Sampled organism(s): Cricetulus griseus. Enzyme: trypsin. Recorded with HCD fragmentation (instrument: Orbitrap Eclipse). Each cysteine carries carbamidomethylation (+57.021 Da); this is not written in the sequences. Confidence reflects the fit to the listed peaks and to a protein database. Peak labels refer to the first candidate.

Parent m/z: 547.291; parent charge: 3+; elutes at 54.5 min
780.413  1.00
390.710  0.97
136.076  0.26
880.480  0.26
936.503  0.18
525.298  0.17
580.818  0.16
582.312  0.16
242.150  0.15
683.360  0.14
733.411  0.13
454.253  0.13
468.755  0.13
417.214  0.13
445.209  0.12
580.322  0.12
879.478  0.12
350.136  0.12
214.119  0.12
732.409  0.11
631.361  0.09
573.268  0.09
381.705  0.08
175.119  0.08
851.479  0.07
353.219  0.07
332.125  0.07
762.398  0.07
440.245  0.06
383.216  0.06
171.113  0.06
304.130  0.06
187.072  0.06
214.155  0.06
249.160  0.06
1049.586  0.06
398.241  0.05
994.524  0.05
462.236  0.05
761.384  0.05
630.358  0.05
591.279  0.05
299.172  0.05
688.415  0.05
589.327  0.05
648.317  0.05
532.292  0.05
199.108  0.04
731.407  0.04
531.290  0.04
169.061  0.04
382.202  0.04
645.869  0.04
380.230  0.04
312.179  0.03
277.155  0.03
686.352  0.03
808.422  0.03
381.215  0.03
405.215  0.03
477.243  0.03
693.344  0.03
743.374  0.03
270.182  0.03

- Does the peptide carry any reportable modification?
  None.

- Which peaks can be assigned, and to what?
  175.119	y1 +R
312.179	y2 +H
383.216	y3 +A
454.253	y4 +A
582.312	y5 +Q
683.360	y6 +T
780.413	y7 +P
390.710	y7++
879.478	y8 +V
440.245	y8++
936.503	y9 +G
468.755	y9++
1049.586	y10 +I
525.298	y10++
589.327	y11++ +Q
645.869	y12++ +L
187.072	b2 +EG
350.136	b3 +Y
591.279	b5 +LQ
761.384	b7 +IG
762.398	y7-H2O
381.705	y7-H2O++
580.322	y11-H2O++
580.818	y11-NH3++
169.061	b2-H2O
332.125	b3-H2O
445.209	b4-H2O
573.268	b5-H2O
686.352	b6-H2O
743.374	b7-H2O
171.113	int(IG)
199.108	int(PT)
214.155	int(LQ-CO)
242.150	int(LQ)
249.160	int(YL-CO)
270.182	int(IGV)
277.155	int(YL)
299.172	int(QIG)
398.241	int(QIGV)
405.215	int(YLQ)
136.076	Imm-Y

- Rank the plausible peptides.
  EGYLQIGVPTQAAHR - almost certain
Looks chimeric with: VNFTVDQIR, 2+, precursor 546.30. Ions: b2 214.119, b4 462.236, y4 531.290, y5 630.358, y6 731.407